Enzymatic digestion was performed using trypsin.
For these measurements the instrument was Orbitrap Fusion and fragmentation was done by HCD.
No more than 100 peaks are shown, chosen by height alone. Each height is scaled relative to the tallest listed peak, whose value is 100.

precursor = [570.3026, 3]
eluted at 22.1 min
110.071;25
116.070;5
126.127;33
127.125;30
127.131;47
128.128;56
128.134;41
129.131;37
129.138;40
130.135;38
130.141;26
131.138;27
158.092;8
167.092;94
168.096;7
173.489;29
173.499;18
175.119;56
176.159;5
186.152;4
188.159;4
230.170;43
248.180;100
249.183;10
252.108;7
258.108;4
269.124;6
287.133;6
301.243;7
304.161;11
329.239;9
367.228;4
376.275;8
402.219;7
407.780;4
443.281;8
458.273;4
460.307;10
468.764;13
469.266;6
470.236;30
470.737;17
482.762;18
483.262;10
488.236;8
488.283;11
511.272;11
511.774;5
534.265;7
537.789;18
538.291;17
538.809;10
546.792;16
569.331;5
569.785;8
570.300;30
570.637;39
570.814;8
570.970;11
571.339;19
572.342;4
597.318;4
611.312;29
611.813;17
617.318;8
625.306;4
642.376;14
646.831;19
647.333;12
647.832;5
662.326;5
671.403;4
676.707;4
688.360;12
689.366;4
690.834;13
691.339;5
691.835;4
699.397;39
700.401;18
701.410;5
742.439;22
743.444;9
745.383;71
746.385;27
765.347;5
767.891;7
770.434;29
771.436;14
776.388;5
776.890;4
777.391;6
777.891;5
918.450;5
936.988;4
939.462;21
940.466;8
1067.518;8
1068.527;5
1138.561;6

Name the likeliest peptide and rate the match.
[TMT6plex]-VGGQAGAH[Carbamidomethyl]GAEALER
Conf.: probable
Other candidates: n/a

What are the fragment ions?
745.383 y7 | 175.119 y1 | 128.128 tag reporter | 127.131 tag reporter | 230.170 cleaved tag | 128.134 tag reporter | 129.138 tag reporter | 570.637 precursor+++ iso1 | 699.397 b6 | 130.135 tag reporter | 129.131 tag reporter | 126.127 tag reporter | 570.300 precursor+++ | 127.125 tag reporter | 470.236 y8++ | 611.312 b11++ | 770.434 b7 | 746.385 y7 iso1 | 131.138 tag reporter | 130.141 tag reporter | 110.071 H immonium | 742.439 a7 | 939.462 y8 | 646.831 b12++ | 482.762 b8++ | 537.789 b10-H2O++ | 700.401 b6 iso1 | 538.291 b10-H2O++ iso1 | 611.813 b11++ iso1 | 470.737 y8++ iso1 | 546.792 b10++ | 642.376 b5 | 771.436 b7 iso1 | 690.834 y14++ | 688.360 y6 | 647.333 b12++ iso1 | 488.283 y4 | 570.970 precursor+++ iso2 | 511.272 b9++ | 304.161 y2 | 483.262 b8++ iso1 | 743.444 a7 iso1 | 329.239 b1 | 158.092 y1-NH3 | 443.281 b3 | 1067.518 y10 | 940.466 y8 iso1 | 301.243 a1 | 767.891 b14++ | 534.265 y10++ | 252.108 int H[Carbamidomethyl]G | 1138.561 y11 | 287.133 y2-NH3 | 701.410 b6 iso2 | 691.339 y14++ iso1 | 647.832 b12++ iso2 | 1068.527 y10 iso1 | 511.774 b9++ iso1 | 662.326 y13++ | 671.403 a6 | 258.108 int GAE | 689.366 y6 iso1 | 691.835 y14++ iso2

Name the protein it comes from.
Hemoglobin subunit alpha (HBA, P01965), residues 17 to 31; it is shared, with other genes numbering 1.

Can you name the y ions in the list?
y1, y2, y4, y6, y7, y8, y10, y11, y13 and y14.

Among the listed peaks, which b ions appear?
b1, b3, b5, b6, b7, b8, b9, b10, b11, b12 and b14.